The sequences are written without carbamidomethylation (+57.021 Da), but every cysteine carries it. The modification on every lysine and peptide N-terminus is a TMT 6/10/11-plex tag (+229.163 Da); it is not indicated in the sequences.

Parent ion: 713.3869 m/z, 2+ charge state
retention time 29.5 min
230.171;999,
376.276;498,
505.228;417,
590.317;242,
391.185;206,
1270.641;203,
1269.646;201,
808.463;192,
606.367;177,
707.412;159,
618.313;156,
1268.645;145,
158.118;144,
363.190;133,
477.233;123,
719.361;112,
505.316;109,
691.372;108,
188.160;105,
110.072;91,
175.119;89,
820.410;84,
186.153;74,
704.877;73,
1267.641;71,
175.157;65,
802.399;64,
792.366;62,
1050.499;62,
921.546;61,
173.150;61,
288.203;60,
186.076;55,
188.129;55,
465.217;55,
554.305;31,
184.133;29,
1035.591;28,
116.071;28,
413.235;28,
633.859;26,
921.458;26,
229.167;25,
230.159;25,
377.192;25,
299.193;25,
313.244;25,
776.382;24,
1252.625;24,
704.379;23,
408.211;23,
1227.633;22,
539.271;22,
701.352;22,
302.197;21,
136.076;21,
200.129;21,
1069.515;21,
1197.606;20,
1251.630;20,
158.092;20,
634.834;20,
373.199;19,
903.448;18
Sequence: CN[+0.9840]ITTTEK
Assignment confidence: 0.99
Other contenders: none found
PTMs: deamidation on N2
Chemical formula: C54[13C]8H106N12[15N]2O21S
Theoretical neutral mass: 1424.7587 Da
Mass error: +0.4 ppm
Share of listed intensity explained: 58%
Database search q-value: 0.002
Species: Mus musculus
Precursor neutral mass: 1424.759 Da
Marked peaks: intact tag (230.171), y(1) (376.276), b(2) (505.228), a(3) (590.317), y(5) (808.463), y(3) (606.367), y(4) (707.412), b(3) (618.313), a(2) (477.233), b(4) (719.361), y(2) (505.316), b(5) (820.410), precursor-NH3 2+ (704.877), b(5)-H2O (802.399), b(7) (1050.499), y(6) (921.546), b(6) (921.458), precursor-H2O 2+ (704.379), b(4)-H2O (701.352), b(6)-H2O (903.448)

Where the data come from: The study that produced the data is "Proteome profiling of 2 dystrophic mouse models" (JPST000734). organism=Mus musculus. The proteins had been digested by trypsin. Instrument: Q Exactive, HCD.